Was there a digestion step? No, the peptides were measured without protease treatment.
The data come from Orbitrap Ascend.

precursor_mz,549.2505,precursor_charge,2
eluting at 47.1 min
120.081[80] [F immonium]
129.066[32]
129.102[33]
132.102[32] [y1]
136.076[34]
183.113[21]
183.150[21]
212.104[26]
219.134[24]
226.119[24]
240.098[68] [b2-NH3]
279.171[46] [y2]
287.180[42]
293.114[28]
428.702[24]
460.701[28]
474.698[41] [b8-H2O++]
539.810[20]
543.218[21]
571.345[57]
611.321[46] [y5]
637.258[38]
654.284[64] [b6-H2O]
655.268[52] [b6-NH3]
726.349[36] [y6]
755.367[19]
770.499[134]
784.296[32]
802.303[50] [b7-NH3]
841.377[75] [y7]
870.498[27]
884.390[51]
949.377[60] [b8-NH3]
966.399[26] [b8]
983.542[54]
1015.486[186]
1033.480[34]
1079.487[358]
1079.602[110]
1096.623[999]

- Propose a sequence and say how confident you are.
  QQDDGKM[+15.9949]FI 99%

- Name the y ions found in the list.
  y1, y2, y5, y6 and y7.

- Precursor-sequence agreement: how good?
  The m/z should be 549.2502 in theory, so the error is +0.5 ppm.

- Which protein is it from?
  Heterogeneous nuclear ribonucleoprotein D-like (HNRNPDL, O14979), residues 144 to 152.

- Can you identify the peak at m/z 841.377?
  At m/z 841.377 the ion is y7, which denotes the last 7 residues (DDGKMFI), charge 1+.